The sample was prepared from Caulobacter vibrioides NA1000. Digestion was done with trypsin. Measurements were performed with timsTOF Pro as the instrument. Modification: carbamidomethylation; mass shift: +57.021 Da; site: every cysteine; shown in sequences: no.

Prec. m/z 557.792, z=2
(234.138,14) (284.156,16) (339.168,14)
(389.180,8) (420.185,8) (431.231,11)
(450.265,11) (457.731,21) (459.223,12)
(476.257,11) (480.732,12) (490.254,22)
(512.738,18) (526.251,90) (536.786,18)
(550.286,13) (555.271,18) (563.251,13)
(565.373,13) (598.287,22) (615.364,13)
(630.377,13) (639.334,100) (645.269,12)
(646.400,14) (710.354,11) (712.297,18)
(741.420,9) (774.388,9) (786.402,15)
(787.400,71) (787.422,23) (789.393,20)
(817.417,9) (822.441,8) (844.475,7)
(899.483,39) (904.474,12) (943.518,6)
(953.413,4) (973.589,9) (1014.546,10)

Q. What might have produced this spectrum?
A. TNLFLYESK (high, 99%)

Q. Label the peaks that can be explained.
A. 459.223 (b_4-17), 526.251 (y_4), 639.334 (y_5), 786.402 (y_6), 899.483 (y_7)

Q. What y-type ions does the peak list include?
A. y4, y5, y6 and y7.

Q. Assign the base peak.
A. m/z 639.334 represents y_5, namely the last 5 residues (LYESK), charge 1+.